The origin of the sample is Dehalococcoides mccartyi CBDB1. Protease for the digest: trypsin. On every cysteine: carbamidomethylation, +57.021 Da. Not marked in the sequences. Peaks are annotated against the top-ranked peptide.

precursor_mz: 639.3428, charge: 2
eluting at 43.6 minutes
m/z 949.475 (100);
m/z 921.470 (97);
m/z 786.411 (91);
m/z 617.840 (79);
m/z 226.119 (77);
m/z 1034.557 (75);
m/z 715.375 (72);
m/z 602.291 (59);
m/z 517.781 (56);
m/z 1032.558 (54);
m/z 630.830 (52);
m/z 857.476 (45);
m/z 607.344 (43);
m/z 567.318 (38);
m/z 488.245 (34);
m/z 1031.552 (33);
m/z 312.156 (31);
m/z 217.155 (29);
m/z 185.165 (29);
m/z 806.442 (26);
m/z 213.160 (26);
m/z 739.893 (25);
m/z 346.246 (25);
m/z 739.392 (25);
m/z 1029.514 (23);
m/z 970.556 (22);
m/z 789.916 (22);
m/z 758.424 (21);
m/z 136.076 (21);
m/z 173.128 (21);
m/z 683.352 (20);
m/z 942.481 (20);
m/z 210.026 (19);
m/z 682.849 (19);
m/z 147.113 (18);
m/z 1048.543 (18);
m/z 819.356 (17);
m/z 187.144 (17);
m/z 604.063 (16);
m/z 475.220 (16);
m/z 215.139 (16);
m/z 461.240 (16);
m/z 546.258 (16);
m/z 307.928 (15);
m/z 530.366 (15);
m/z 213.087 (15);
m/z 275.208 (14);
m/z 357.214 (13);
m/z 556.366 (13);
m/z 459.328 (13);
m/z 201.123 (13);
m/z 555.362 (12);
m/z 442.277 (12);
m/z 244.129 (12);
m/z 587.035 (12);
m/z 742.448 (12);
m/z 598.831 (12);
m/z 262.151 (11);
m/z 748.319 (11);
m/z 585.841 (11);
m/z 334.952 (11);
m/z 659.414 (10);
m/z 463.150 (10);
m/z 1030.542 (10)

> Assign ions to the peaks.
921.470 = y8; 226.119 = b2-18; 1034.557 = y9; 517.781 = y9^2; 630.830 = p-17^2; 857.476 = y8-64; 607.344 = p-64^2; 567.318 = y10^2; 806.442 = y7; 346.246 = y3; 970.556 = y9-64; 147.113 = y1; 819.356 = b7; 475.220 = internal VIDM[+15.9949]; 461.240 = y8^2; 530.366 = y5; 275.208 = y2; 357.214 = b3; 459.328 = y4; 244.129 = b2; 742.448 = y7-64; 748.319 = b6; 659.414 = y6; 463.150 = internal DM[+15.9949]EA

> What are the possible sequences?
[+43.0058]-TVIDM[+15.9949]EAIAKK 90%

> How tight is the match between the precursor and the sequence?
The calculated m/z equals 639.3421; accordingly, the error equals +1.1 ppm.

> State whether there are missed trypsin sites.
n = 1; after K10.

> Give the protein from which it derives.
Large ribosomal subunit protein bL32 (rpmF, Q3ZYG8), residues 53 to 63.